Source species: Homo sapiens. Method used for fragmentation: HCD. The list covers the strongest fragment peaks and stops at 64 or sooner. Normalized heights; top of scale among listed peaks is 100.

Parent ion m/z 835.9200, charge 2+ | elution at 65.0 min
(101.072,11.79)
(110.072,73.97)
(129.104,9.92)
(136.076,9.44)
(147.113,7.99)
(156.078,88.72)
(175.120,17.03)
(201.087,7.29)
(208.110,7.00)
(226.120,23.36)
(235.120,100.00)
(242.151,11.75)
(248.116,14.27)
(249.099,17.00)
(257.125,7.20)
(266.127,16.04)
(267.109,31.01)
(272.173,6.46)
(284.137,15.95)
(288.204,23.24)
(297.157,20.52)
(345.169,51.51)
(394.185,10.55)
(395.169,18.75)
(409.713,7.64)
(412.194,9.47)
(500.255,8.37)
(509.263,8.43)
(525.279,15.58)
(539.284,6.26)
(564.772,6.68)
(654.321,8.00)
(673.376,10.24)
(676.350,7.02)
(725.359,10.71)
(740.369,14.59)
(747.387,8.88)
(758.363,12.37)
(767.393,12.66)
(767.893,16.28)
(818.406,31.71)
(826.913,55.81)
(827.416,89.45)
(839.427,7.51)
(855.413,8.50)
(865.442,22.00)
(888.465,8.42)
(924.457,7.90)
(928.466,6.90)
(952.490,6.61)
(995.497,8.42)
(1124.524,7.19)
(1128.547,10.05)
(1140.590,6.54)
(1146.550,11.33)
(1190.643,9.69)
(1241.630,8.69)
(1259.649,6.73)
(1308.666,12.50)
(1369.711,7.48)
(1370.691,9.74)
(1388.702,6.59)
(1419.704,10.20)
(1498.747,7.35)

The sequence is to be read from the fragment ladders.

From precursor m/z 835.9200 and charge 2+, the neutral mass comes to 1669.825 Da.

y series | from C-terminus | start H2O + H+ (19.018):
y1 156.078: +137.060 = H
y2 284.137: +128.059 = Q
y3 412.194: +128.057 = Q
y4 525.279: +113.085 = L/I
y5 654.321: +129.042 = E
y6 725.359: +71.038 = A
y8 924.457: +199.098 = a gap consistent with A + Q
y9 995.497: +71.040 = A
y10 1124.524: +129.027 = E
From: last y ion; to: whole peptide (MH+); difference: 546.31 = a stretch that the mass alone does not identify

b ladder, read from the N-terminal end, beginning with a proton (1.007):
b2 235.120: +234.113 = a gap consistent with A + Y, or F + S, or H + P
b? 676.350: +441.230 = a stretch that the mass alone does not identify
b? 747.387: +71.037 = A
b? 818.406: +71.019 = A
b? 1146.550: +328.144 = a stretch that the mass alone does not identify
b? 1259.649: +113.099 = L/I
Subtract the last b ion from the whole peptide (MH+, less water): 393.17 = a stretch that the mass alone does not identify

From b 235.120, y 1124.524 and the neutral mass: 312.20 = perhaps R + R
From b 818.406, y 725.359 and the neutral mass: 128.07 = Q

Putting the steps together: {234.113}{312.20}EAAQAELQQH. This is not a full sequence. Any L could be I.

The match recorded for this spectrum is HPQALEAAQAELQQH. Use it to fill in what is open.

234.113 = HP (calculated 234.112)
312.20 = QAL (calculated 312.180)
Total: 1669.817 Da calculated, 1669.825 Da from the precursor.

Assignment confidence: 99%
Fragment ions: 156.078 y1 | 284.137 y2 | 412.194 y3 | 525.279 y4 | 654.321 y5 | 725.359 y6 | 924.457 y8 | 995.497 y9 | 1124.524 y10 | 1308.666 y12 | 767.393 y14^2+ | 235.120 b2 | 676.350 b6 | 747.387 b7 | 818.406 b8 | 409.713 b8^2+ | 509.263 b10^2+ | 1146.550 b11 | 1259.649 b12 | 266.127 y2-H2O | 267.109 y2-NH3 | 394.185 y3-H2O | 395.169 y3-NH3 | 1419.704 y13-NH3 | 345.169 b3-H2O | 928.466 b9-H2O | 500.255 b10-H2O^2+ | 1128.547 b11-H2O | 564.772 b11-H2O^2+ | 1241.630 b12-H2O | 1369.711 b13-H2O | 1370.691 b13-NH3 | 1498.747 b14-NH3 | 826.913 prec-H2O^2+ | 827.416 prec-NH3^2+ | 201.087 internal EA | 226.120 internal PQ | 242.151 internal LQ | 257.125 internal QQ | 297.157 internal PQA | 539.284 internal PQALE | 101.072 Imm-Q | 110.072 Imm-H | 767.893 y14^2+ M+1